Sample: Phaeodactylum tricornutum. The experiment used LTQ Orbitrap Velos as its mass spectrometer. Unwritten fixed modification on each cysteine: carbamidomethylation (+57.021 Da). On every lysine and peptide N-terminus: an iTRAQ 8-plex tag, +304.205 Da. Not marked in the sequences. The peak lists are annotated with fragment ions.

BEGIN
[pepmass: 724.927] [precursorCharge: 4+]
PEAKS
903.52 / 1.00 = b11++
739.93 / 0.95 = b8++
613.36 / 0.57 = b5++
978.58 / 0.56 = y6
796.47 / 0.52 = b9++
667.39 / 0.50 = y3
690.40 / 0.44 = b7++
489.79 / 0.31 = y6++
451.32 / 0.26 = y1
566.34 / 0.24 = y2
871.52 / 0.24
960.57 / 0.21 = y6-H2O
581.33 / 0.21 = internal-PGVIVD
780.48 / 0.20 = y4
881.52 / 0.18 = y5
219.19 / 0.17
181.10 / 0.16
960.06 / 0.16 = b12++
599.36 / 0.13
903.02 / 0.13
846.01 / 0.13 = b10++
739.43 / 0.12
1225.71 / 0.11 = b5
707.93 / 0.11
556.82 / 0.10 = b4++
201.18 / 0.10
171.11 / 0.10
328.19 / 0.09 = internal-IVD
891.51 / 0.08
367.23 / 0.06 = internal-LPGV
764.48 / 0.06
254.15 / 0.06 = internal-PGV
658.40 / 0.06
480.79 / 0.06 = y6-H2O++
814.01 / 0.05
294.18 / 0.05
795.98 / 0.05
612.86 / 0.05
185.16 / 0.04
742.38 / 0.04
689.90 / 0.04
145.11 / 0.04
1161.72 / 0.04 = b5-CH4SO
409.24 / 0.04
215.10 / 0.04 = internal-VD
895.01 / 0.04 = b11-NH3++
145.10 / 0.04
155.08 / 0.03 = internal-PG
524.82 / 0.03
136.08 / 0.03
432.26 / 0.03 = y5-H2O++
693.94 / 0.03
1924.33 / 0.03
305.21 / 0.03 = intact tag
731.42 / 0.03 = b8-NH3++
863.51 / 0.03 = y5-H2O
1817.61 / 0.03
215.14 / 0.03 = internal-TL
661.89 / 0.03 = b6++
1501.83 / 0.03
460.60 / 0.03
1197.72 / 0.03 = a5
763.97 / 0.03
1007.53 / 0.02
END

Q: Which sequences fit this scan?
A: KNM(ox)NLPGVIVDLPTLTDK 0.99

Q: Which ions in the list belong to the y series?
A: y1, y2, y3, y4, y5 and y6.

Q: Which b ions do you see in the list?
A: b4, b5, b6, b7, b8, b9, b10, b11 and b12.

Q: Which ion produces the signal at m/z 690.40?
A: The ion b7++ gives the peak at m/z 690.40; it corresponds to the first 7 residues (KNMNLPG), charge 2+.